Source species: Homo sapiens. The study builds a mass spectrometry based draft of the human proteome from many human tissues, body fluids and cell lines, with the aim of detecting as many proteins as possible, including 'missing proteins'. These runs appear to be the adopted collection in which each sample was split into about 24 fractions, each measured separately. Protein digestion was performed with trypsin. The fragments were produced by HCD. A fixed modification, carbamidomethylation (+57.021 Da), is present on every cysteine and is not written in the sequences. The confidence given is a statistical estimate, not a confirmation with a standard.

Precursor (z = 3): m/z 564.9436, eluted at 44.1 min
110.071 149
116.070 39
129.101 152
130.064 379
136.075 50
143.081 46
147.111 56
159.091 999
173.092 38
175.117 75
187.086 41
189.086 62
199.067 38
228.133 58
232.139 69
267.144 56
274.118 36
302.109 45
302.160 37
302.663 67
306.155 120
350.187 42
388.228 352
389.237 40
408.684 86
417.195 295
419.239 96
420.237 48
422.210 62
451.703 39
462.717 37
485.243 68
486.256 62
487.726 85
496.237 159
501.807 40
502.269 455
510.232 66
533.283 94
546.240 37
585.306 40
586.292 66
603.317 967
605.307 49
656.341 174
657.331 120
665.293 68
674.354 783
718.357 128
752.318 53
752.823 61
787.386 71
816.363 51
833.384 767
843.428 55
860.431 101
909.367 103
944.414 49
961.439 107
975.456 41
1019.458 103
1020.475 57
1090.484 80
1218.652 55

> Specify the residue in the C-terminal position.
Arginine, written R.

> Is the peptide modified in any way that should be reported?
None.

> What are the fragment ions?
110.071 imm. H; 159.091 imm. W; 173.092 internal-AT; 175.117 y1; 228.133 internal-LN; 232.139 y2; 267.144 b5++; 274.118 internal-DW-CO; 302.109 internal-DW; 302.160 y6++; 302.663 b6++; 306.155 b3; 388.228 y4; 408.684 b8-NH3++; 417.195 b8++; 419.239 b4; 422.210 y8-NH3++; 485.243 y5-NH3; 502.269 y5; 510.232 b9++; 533.283 b5; 585.306 y6-H2O; 586.292 y6-NH3; 603.317 y6; 656.341 y7-H2O; 657.331 y7-NH3; 674.354 y7; 718.357 b7; 816.363 b8-NH3; 833.384 b8; 860.431 y8; 975.456 y9; 1019.458 b9

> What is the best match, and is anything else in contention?
PAHLNANDWATNGVGR
How sure: very high

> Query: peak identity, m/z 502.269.
The peak at m/z 502.269 belongs to y5, i.e. the last 5 residues (NGVGR), charge 1+.

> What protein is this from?
Furin (FURIN, P09958), residues 403 to 418.

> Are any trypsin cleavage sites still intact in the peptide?
Zero missed sites.

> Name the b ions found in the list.
b3, b4, b5, b6, b7, b8 and b9.